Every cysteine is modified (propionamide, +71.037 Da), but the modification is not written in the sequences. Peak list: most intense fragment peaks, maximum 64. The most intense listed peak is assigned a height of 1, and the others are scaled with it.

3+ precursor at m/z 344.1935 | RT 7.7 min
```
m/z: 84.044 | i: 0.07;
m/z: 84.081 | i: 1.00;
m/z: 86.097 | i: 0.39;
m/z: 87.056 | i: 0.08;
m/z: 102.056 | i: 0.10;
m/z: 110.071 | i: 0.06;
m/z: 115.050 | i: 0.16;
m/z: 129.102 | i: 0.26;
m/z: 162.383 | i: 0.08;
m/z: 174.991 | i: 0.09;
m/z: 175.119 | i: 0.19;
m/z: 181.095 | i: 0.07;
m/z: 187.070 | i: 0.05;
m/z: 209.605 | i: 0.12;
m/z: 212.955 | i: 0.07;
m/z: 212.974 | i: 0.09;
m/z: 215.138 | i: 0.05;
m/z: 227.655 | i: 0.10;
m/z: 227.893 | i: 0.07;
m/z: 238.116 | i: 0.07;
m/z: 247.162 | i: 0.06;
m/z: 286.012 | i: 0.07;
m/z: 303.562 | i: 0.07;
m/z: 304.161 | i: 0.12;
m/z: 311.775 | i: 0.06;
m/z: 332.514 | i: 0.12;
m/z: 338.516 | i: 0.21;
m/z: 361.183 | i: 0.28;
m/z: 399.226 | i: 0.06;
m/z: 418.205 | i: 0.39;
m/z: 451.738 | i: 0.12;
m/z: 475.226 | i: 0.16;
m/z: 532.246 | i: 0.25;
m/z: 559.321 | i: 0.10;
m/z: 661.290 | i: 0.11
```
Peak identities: 84.044 = imm(E-H2O) | 84.081 = imm(K-NH3) | 86.097 = imm(L/I) | 87.056 = internal GG-CO | 102.056 = imm(E) | 115.050 = internal GG | 129.102 = b2 2+ | 175.119 = y1 | 181.095 = y3 2+ | 187.070 = internal EG | 209.605 = y4 2+ | 238.116 = y5 2+ | 304.161 = y2 | 338.516 = precursor-NH3 3+ | 361.183 = y3 | 418.205 = y4 | 451.738 = y9 2+ | 475.226 = y5 | 532.246 = y6 | 661.290 = y7
Best hit: KKLEGGGGER, probability 0.99
Modifications: none | Theoretical neutral mass: 1029.5567 Da | Cleavages seen: 9 of 9 | Measured neutral mass: 1029.559 Da | Order taken from the database: none

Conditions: Derived from Bos taurus. The sample: strain: German Holstein; material: kidney cortex and medulla; medium: total mixed ration, 15% crude protein. Digestion protease: trypsin. MS instrument: Q Exactive HF.